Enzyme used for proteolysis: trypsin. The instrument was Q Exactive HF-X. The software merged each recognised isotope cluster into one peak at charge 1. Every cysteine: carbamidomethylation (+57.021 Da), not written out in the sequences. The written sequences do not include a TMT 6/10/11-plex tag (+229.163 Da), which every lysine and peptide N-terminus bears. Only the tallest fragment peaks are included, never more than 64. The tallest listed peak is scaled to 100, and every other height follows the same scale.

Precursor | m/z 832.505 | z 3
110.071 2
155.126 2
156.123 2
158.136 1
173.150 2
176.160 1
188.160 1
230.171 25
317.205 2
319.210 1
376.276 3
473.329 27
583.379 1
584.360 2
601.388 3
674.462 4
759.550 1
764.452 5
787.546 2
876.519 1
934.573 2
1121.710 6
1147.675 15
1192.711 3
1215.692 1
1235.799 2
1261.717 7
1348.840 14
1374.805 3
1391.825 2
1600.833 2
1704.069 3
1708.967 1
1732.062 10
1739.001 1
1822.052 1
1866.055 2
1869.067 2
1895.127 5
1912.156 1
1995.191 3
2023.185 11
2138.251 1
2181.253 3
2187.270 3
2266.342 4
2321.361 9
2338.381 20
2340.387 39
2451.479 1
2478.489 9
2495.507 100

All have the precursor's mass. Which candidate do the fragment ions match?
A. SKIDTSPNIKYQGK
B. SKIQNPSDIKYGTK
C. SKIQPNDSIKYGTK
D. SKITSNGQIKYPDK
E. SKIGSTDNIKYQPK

Option E. The b and y ion matches total 6 for A, 6 for B, 6 for C, 6 for D and 17 for E.

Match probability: 99%
Matched peaks: 376.276 = y1+ | 473.329 = y2+ | 601.388 = y3+ | 764.452 = y4+ | 1121.710 = y5+ | 1348.840 = y7+ | 1708.967 = y11+ | 1822.052 = y12+ | 317.205 = b1+ | 674.462 = b2+ | 787.546 = b3+ | 1147.675 = b7+ | 1261.717 = b8+ | 1374.805 = b9+ | 1732.062 = b10+ | 1895.127 = b11+ | 2023.185 = b12+ | 583.379 = y3-H2O+ | 584.360 = y3-NH3+ | 759.550 = a3+ | 1704.069 = a10+ | 1995.191 = a12+ | 2495.507 = p+ | 230.171 = tag ion